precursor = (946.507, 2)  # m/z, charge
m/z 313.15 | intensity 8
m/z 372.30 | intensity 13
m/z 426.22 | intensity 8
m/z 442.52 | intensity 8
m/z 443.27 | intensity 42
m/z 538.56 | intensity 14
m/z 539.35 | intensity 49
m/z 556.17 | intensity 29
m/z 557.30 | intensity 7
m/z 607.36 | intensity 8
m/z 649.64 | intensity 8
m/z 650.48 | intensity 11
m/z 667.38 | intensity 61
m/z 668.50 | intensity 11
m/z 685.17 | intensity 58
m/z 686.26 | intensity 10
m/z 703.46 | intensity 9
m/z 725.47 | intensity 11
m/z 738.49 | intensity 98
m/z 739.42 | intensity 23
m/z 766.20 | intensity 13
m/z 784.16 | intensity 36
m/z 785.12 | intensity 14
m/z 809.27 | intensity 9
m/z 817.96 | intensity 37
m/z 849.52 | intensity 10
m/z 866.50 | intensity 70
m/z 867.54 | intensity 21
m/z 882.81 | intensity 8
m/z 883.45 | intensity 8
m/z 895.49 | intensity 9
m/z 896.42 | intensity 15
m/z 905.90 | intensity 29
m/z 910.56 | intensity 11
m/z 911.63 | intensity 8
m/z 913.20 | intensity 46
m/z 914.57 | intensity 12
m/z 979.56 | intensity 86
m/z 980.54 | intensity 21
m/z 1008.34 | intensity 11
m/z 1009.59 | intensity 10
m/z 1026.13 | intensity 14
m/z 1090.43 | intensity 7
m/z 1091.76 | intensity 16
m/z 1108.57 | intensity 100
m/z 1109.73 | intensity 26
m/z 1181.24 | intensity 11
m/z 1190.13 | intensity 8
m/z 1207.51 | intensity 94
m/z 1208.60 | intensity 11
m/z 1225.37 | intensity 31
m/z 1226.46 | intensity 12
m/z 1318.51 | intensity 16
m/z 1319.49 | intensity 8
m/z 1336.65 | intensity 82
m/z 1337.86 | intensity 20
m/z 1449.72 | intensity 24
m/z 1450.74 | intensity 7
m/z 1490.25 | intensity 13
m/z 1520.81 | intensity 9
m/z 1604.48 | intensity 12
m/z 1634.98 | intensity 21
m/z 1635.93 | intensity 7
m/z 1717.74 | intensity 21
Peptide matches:
1) (+57.02)-TVNALEVELQAQHNLR (moderate, 70%)
2) other (very low, 30%)
Observed mass: 1890.999 Da
Explained peaks:
b3 372.30
b4-NH3 426.22
b4 443.27
y4 539.35
b5 556.17
b5 isotope 557.30
y5 667.38
y5 isotope 668.50
b6 685.17
b6 isotope 686.26
y12++ 725.47
y6 738.49
y6 isotope 739.42
b7-H2O 766.20
b7 784.16
b7 isotope 785.12
y14++ 817.96
y7-NH3 849.52
y7 866.50
y7 isotope 867.54
b8-H2O 895.49
b8-NH3 896.42
b8 913.20
y8 979.56
y8 isotope 980.54
b9-H2O 1008.34
y9-H2O 1090.43
y9 1108.57
y9 isotope 1109.73
y10 1207.51
b11 1225.37
b11 isotope 1226.46
y11 1336.65
y12 1449.72
y12 isotope 1450.74
y13 1520.81
y14 1634.98
y14 isotope 1635.93
b15 1717.74

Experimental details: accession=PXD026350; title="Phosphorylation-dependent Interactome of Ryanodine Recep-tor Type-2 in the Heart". The origin of the sample is Mus musculus. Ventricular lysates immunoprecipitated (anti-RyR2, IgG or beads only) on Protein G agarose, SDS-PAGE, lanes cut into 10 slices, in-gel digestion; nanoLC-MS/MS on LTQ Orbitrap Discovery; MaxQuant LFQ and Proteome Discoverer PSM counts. Protease for the digest: trypsin. Fragment spectra were generated by CID and measured on LTQ Orbitrap Discovery. Fragments were measured at unit resolution, so match them within 0.5 m/z.